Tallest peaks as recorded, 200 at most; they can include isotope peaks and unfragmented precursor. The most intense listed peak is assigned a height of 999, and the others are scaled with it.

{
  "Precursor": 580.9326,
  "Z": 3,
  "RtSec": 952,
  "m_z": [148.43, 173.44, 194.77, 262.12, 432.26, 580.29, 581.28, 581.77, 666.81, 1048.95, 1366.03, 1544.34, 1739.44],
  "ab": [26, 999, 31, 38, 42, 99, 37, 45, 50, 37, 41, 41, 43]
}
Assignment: FNFSHGSHEEHKER [toss-up, 60%]
Observed mass: 1739.776 Da
Fragment matches: b2+ 262.12, y3+ 432.26, y11++ 666.81

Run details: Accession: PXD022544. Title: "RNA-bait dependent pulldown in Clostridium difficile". The specimen is from Clostridioides difficile 630. The sample: strain: 630; material: cell lysate; extract: RNA-bait pull-down eluate (streptavidin beads). The proteins had been digested by trypsin. Run on Orbitrap Fusion, fragmented with HCD.